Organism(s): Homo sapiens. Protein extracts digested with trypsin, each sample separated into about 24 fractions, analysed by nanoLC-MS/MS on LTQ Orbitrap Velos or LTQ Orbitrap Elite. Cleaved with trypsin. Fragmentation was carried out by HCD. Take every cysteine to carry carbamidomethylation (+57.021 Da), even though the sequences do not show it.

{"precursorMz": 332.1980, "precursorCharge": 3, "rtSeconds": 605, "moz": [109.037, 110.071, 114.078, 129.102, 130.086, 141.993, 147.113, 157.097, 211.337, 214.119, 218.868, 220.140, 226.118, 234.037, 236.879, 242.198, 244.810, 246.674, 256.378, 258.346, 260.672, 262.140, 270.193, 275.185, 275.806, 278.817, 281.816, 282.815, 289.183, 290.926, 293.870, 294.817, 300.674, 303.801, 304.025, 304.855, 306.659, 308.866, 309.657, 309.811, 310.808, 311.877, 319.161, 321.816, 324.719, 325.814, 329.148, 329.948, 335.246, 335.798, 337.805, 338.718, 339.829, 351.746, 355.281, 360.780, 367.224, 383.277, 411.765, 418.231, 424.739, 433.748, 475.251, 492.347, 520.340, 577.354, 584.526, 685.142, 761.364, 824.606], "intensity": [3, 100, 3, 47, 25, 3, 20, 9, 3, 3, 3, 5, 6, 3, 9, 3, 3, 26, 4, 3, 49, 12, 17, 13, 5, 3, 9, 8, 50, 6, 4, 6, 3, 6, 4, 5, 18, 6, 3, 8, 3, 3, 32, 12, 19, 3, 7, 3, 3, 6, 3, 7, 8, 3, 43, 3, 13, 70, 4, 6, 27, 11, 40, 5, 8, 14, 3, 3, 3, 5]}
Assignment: RLLHGVGDK
Reliability: confident
Monoisotopic mass: 993.5720 Da; Precursor error: +0.2 ppm; Intensity explained: 70%; Bonds covered: 7 of 8; Taxon: Homo sapiens; Precursor neutral mass: 993.572 Da; Order taken from the database: R1-L2
Peaks accounted for: 110.071 immonium H; 129.102 y1-H2O; 130.086 y1-NH3; 147.113 y1; 157.097 internal-GV; 214.119 internal-GVG; 242.198 a2; 260.672 b4++; 262.140 y2; 270.193 b2; 289.183 b5++; 306.659 y6++; 319.161 y3; 329.148 internal-GVGD; 338.718 b6++; 355.281 a3; 367.224 b7++; 383.277 b3; 418.231 y4; 424.739 b8++; 475.251 y5; 520.340 b4; 577.354 b5